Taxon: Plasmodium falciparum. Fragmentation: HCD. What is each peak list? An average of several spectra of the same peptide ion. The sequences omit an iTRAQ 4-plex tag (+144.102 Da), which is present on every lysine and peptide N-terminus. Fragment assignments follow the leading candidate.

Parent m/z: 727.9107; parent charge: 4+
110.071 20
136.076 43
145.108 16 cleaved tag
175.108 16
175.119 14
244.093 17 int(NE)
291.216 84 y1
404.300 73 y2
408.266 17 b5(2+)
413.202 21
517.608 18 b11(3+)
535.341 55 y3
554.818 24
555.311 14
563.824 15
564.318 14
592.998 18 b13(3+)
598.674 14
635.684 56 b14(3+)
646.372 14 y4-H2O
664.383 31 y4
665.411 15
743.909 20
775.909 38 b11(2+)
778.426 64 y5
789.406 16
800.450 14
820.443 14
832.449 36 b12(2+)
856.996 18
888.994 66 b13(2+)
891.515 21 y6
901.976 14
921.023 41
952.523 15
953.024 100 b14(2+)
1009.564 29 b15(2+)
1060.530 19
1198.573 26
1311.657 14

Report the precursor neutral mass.
2907.614 Da = 4 × (m/z − 1.00728).

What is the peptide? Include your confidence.
IIKGDSM[Oxidation]TREDLLQLLNEMLK (very strong, 99%)

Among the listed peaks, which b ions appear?
b5, b11, b12, b13, b14 and b15.

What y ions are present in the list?
y1, y2, y3, y4, y5 and y6.

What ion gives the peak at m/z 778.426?
At m/z 778.426 the ion is y5, which denotes the last 5 residues (NEMLK), charge 1+.